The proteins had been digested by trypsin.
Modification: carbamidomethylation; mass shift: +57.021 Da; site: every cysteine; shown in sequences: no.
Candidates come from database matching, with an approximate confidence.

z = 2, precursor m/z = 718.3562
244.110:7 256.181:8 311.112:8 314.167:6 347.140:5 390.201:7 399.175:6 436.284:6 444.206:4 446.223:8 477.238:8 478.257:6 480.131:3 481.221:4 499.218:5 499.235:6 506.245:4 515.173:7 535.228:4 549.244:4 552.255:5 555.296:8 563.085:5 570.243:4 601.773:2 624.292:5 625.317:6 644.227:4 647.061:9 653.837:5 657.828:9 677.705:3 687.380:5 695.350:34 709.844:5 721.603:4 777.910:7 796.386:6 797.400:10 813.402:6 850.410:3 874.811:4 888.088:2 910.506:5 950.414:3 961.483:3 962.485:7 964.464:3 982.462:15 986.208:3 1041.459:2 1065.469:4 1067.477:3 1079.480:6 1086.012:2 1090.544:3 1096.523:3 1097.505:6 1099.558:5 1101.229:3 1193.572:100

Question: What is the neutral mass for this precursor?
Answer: A neutral mass of 1434.698 Da follows from (m/z − 1.00728) × 2.

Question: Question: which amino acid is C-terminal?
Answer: Lysine, K.

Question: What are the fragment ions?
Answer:
477.238	y4
695.350	y6 +AF
796.386	y7 +T
982.462	y8 +W
1096.523	y9 +N
1193.572	y10 +P
653.837	y11²⁺ +I
964.464	y8-H2O
1079.480	y9-NH3
709.844	parent-NH3²⁺

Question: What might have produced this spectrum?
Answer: EIPNWTAFSGWK
Probability: 99%
Alternatives: none in contention

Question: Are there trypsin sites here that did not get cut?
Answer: None were missed.

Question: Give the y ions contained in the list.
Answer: y4, y6, y7, y8, y9, y10 and y11.

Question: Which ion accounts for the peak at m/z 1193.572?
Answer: Peak at m/z 1193.572, assigned y10: the last 10 residues (PNWTAFSGWK), charge 1+.

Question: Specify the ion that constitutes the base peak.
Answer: At m/z 1193.572 the ion is y10, which denotes the last 10 residues (PNWTAFSGWK), charge 1+.